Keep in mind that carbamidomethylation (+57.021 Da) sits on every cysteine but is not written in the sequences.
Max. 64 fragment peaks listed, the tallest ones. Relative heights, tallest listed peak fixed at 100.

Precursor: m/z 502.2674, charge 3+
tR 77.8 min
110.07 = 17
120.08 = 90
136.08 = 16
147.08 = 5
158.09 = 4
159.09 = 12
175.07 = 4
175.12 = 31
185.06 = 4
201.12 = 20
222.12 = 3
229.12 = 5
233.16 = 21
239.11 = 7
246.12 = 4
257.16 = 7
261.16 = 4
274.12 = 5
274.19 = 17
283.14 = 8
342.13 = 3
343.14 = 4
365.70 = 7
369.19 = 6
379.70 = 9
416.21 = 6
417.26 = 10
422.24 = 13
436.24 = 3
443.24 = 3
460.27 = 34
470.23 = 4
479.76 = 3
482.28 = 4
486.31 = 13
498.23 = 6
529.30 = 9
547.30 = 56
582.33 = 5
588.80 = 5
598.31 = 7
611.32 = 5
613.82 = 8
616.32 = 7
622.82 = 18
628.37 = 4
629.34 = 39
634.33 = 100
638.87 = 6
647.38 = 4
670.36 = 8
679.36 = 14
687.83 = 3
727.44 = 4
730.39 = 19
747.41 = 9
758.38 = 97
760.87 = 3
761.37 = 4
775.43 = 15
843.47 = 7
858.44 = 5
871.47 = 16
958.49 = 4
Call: FIRPDELSSWVR - near certain
Modified residues: none | Precursor error: -2.0 ppm | Intensity explained: 80% | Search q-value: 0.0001 | From protein: Ubiquinone biosynthesis O-methyltransferase (ubiG, A0ABX6END4) | Observed mass: 1503.780 Da | Residues whose order the peaks leave open: P4-D5
Interpreted peaks: 120.08 (imm F); 147.08 (internal SS-CO); 158.09 (y1-NH3); 159.09 (imm W); 175.07 (internal SS); 175.12 (y1); 201.12 (internal LS); 222.12 (y3-NH3^2+); 233.16 (a2); 246.12 (internal SW-CO); 257.16 (y2-NH3); 261.16 (b2); 274.12 (internal SW); 274.19 (y2); 342.13 (internal PDE); 365.70 (y6-NH3^2+); 369.19 (internal RPD); 379.70 (b6^2+); 417.26 (b3); 436.24 (b7^2+); 443.24 (y3-NH3); 460.27 (y3); 479.76 (b8^2+); 482.28 (internal IRPD); 498.23 (internal RPDE); 547.30 (y4); 613.82 (y10-H2O^2+); 622.82 (y10^2+); 629.34 (b5); 634.33 (y5); 670.36 (y11-H2O^2+); 679.36 (y11^2+); 730.39 (y6-NH3); 747.41 (y6); 758.38 (b6); 843.47 (a7); 858.44 (y7-H2O); 871.47 (b7); 958.49 (b8)

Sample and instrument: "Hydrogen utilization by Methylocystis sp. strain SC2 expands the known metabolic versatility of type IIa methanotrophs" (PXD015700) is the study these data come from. The sample was sourced from Methylocystis hydrogenophila. Cell pellets lysed by sonication in 2% sodium deoxycholate with TCEP at 95 °C, alkylated with iodoacetamide, digested with LysC and trypsin, SDC removed with TFA, C18 desalted; label-free LC-MS/MS on Q Exactive. Sample details: strain: SC2; material: cells. Digestion enzyme: trypsin. Data were collected on Q Exactive.